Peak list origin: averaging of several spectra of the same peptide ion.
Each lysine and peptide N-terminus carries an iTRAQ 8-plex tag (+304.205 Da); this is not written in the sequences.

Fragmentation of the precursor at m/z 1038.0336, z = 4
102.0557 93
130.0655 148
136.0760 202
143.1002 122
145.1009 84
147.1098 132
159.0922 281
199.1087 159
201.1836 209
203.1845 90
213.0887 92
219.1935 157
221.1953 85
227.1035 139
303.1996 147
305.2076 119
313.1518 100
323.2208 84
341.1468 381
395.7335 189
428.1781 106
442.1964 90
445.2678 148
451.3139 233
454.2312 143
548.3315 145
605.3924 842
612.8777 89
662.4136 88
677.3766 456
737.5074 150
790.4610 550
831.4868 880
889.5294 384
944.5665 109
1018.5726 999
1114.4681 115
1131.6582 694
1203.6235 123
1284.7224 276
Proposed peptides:
  GSVELVEIPTNDETNDNIVAYWTPDQLPEPGK [good]
Modified residues: only the fixed ones; Chemical formula: C170[13C]14H286N44[15N]2O62; Taxon: Escherichia coli
Peak identities: immonium E 102.0557, immonium Y 136.0760, immonium W 159.0922, internal PT 199.1087, internal PD 213.0887, internal PE 227.1035, y3(2+) 303.1996, cleaved tag 305.2076, internal PTN 313.1518, internal PDQ 341.1468, internal PTND 428.1781, internal TPDQ 442.1964, y1 451.3139, internal PDQL 454.2312, b3 548.3315, y3 605.3924, b4 677.3766, b5 790.4610, y5 831.4868, b6 889.5294, y6 944.5665, b7 1018.5726, b8 1131.6582

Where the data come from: The biological source of the sample is Escherichia coli. For these spectra the fragmentation method was HCD.